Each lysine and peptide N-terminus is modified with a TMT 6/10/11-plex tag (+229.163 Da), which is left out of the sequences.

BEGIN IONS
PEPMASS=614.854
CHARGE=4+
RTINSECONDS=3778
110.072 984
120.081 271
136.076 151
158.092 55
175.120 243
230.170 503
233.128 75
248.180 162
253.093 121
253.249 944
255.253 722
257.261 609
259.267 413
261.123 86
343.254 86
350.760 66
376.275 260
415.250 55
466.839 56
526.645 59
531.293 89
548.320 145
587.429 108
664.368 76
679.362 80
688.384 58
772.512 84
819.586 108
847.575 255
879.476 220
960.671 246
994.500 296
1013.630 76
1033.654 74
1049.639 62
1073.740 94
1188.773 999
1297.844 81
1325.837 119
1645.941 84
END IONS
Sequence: KLFLLDHHDSIMPYLR (confidence 0.65); KLFILDHHDSLMPYLR (confidence 0.35)
Measured neutral mass: 2455.387 Da
Peak annotations under the best match: 110.072 -> imm. H | 120.081 -> imm. F | 136.076 -> imm. Y | 158.092 -> y1-17 | 175.120 -> y1 | 230.170 -> tag ion | 233.128 -> int. PY-28 | 253.093 -> int. DH | 261.123 -> int. PY | 350.760 -> b2(2+) | 526.645 -> b9(3+) | 531.293 -> y4-17 | 548.320 -> y4 | 587.429 -> b1 | 679.362 -> y5 | 819.586 -> a3 | 847.575 -> b3 | 879.476 -> y7 | 960.671 -> b4 | 994.500 -> y8 | 1073.740 -> b5 | 1188.773 -> b6 | 1297.844 -> a7 | 1325.837 -> b7

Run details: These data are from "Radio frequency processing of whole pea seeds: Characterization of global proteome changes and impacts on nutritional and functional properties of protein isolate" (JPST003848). Species of origin: Lathyrus oleraceus subsp. oleraceus. Digestion enzyme: trypsin. Spectra from Q Exactive.